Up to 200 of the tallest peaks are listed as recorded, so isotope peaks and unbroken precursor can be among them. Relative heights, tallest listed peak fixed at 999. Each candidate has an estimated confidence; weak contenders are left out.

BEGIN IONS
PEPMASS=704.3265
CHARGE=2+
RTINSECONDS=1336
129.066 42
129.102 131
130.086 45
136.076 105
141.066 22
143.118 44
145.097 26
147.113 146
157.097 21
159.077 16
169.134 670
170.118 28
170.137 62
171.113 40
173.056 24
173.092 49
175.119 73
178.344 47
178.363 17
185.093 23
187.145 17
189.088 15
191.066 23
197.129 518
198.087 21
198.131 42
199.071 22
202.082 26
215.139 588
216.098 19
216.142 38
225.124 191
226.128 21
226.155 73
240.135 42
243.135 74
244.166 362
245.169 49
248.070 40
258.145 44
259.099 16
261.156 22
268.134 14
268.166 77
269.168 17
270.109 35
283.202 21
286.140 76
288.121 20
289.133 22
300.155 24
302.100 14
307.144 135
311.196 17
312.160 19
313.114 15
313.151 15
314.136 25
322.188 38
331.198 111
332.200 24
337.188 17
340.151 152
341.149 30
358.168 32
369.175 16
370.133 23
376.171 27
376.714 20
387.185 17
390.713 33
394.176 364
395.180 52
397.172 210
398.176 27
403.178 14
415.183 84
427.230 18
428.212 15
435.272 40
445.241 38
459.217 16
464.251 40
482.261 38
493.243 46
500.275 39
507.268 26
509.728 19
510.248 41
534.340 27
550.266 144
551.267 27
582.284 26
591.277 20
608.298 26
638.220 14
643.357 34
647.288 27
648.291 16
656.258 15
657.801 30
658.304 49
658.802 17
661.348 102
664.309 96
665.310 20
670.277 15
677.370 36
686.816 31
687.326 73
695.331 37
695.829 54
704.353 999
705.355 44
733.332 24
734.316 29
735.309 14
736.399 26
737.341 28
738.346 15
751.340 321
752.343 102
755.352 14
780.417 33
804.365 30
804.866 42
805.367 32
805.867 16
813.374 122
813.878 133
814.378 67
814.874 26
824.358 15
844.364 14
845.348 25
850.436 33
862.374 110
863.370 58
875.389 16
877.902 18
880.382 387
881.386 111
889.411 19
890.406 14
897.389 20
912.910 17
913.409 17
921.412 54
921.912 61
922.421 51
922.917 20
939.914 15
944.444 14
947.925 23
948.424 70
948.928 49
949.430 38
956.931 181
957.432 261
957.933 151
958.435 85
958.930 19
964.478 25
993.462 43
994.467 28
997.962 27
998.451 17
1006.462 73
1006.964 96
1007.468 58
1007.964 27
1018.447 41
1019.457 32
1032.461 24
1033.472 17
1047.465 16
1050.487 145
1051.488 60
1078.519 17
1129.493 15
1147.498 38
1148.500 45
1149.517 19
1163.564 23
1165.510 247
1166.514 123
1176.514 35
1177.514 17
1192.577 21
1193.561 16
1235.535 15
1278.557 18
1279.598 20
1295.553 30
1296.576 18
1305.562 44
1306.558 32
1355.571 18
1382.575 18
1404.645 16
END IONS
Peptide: EIDGLESNGVSC[Carbamidomethyl]K - 99%
Mods: carbamidomethylation on C12; Chemical formula: C56H94N16O24S; Calculated monoisotopic mass: 1406.6348 Da; Precursor mass error: +2.6 ppm; Share of listed intensity explained: 38%; Bond coverage: 11 of 12; Protein match: Adenylosuccinate synthetase, chloroplastic (PURA, Q96529); Residues: 148-160; Species: Arabidopsis thaliana; Measured neutral mass: 1406.638 Da; Order not fixed by the main ion series: E1-I2
Peak labels:
mz,ion
129.102,y1-H2O
130.086,y1-NH3
143.118,internal GL-CO
147.113,y1
157.097,internal GV
171.113,internal GL
173.056,internal DG
202.082,internal SN
215.139,a2
216.142,a2 isotope
225.124,b2-H2O
226.128,b2-H2O isotope
243.135,b2
248.070,internal SC[Carbamidomethyl]
286.140,internal IDG
289.133,y2-H2O
300.155,internal GLE
307.144,y2
340.151,b3-H2O
376.171,y7++
387.185,a4
394.176,y3
395.180,y3 isotope
397.172,b4-H2O
398.176,b4-H2O isotope
415.183,b4
493.243,y4
550.266,y5
551.267,y5 isotope
647.288,y6-NH3
648.291,y6-NH3 isotope
664.309,y6
665.310,y6 isotope
733.332,y7-H2O
734.316,y7-NH3
751.340,y7
752.343,y7 isotope
862.374,y8-H2O
863.370,y8-H2O isotope
880.382,y8
881.386,y8 isotope
897.389,b9-H2O
993.462,y9
994.467,y9 isotope
1050.487,y10
1051.488,y10 isotope
1147.498,y11-H2O
1148.500,y11-NH3
1165.510,y11
1166.514,y11 isotope

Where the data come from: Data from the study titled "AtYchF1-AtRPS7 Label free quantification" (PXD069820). The biological source of the sample is Arabidopsis thaliana. Proteins were subjected to digestion with trypsin. Note that the data were acquired on Orbitrap Fusion Lumos with HCD fragmentation.